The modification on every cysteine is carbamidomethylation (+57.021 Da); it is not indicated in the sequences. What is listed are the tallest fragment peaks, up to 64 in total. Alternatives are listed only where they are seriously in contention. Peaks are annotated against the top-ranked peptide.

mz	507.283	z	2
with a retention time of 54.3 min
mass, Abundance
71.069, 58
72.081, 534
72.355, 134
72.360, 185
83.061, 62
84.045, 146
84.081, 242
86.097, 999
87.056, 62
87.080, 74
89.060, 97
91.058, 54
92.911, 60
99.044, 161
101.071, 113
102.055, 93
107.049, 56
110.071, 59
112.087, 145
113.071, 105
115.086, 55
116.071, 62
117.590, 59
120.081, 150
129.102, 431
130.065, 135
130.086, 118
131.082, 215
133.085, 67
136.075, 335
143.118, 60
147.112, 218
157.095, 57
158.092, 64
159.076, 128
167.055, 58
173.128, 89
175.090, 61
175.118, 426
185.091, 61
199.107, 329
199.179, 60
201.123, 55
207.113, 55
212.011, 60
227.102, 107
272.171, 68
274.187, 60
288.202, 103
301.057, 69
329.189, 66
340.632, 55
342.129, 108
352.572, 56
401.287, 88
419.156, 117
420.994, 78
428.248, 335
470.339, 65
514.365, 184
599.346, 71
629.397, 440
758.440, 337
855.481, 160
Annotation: 175.118 y1 +R, 288.202 y2 +I, 401.287 y3 +L, 514.365 y4 +L, 629.397 y5 +D, 758.440 y6 +E, 855.481 y7 +P, 428.248 y7^2+, 159.076 b2 +AS, 158.092 y1-NH3, 131.082 a2, 342.129 int PED, 84.045 Imm-E-H2O, 86.097 Imm-L/I, 102.055 Imm-E, 112.087 Imm-R-NH3
Candidate peptides: {"ASPEDLLIR": "almost certain, 99%"}
Calculated monoisotopic mass: 1012.5553 Da; Backbone bonds with an ion: 7 of 8; From protein: Mannosylglycerate hydrolase MGH1-like glycoside hydrolase domain-containing protein (NITMOv2_0996, A0A0K2G902); Order not fixed by the main ion series: A1-S2

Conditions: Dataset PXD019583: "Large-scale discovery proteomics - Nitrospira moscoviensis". Sample source (organism): Nitrospira moscoviensis. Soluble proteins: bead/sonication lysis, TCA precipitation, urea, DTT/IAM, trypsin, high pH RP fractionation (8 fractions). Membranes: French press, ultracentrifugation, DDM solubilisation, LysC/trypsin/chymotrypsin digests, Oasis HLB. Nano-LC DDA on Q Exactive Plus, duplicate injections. Sample details: run type: fraction series; strain: M-1; genome: NZ_CP011801.1; material: cells; medium: NOB mineral salts medium with nitrite; setting: membrane bioreactor, steady state; extract: soluble protein fraction, high pH reversed-phase fractionated; fraction: high pH fraction 3. Proteolysis: trypsin.